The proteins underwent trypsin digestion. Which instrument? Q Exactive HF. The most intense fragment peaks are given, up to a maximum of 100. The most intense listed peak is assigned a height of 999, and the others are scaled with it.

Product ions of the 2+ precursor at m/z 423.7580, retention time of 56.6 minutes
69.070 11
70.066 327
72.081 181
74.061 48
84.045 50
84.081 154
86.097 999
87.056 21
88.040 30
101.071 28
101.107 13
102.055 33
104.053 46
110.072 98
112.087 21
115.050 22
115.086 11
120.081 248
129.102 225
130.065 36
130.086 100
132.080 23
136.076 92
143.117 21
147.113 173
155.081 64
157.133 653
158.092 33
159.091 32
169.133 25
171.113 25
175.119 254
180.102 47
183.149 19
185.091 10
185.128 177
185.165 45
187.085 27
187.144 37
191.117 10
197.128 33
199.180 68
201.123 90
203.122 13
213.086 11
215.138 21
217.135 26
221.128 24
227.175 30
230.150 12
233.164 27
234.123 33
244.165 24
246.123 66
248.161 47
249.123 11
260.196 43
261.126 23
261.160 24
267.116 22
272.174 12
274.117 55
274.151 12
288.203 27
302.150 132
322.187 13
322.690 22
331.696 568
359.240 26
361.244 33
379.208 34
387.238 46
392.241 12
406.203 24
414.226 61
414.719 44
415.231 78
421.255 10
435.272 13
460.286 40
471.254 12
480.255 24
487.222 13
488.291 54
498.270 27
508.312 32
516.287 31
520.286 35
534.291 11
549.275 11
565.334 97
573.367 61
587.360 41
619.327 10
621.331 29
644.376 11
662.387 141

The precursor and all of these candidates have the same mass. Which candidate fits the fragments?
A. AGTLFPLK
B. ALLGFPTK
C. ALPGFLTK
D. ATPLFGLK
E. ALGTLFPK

Which one? C, ALPGFLTK.

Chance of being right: 99%
Annotation:
* 147.113 = y1
* 248.161 = y2
* 361.244 = y3
* 508.312 = y4
* 565.334 = y5
* 662.387 = y6
* 331.696 = y6^2+
* 185.128 = b2
* 129.102 = y1-H2O
* 130.086 = y1-NH3
* 230.150 = y2-H2O
* 644.376 = y6-H2O
* 322.690 = y6-H2O^2+
* 157.133 = a2
* 155.081 = PG internal
* 187.144 = LT-CO internal
* 197.128 = LT-H2O internal
* 215.138 = LT internal
* 233.164 = FL-CO internal
* 261.160 = FL internal
* 302.150 = PGF internal
* 415.231 = LPGF internal
* 70.066 = imm. P
* 74.061 = imm. T
* 84.081 = imm. K-NH3
* 86.097 = imm. L/I
* 101.107 = imm. K
* 120.081 = imm. F